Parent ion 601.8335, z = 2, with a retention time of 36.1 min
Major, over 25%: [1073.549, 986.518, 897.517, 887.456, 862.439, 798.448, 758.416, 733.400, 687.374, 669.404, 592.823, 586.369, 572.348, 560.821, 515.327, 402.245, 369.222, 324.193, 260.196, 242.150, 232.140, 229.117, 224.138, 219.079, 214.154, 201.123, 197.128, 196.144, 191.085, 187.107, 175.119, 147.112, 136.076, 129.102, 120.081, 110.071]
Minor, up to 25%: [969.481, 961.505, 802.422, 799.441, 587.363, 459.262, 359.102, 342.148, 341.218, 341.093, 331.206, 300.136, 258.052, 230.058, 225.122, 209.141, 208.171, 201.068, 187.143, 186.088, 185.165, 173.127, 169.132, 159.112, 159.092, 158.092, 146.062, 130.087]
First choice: QLVEM[Oxidation]ALAVGR
Reliability: 0.99
Modified residues: oxidation on M5
Theoretical neutral mass: 1201.6489 Da
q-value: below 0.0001
Residues the ladder does not order: Q1-L2
Peak assignments: {"y1": 175.119, "y2": 232.140, "y3": 331.206, "y4": 402.245, "y5": 515.327, "y6": 586.369, "y7": 733.400, "y8": 862.439, "y9": 961.505, "b2": 242.150, "b3": 341.218, "y1-NH3": 158.092, "y7-CH4SO": 669.404, "y8-CH4SO": 798.448, "y9-CH4SO": 897.517, "b2-H2O": 224.138, "b2-NH3": 225.122, "b3-NH3": 324.193, "a2": 214.154, "p-H2O++": 592.823}

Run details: Protease for the digest: trypsin. Fragmentation: HCD; instrument: Q Exactive.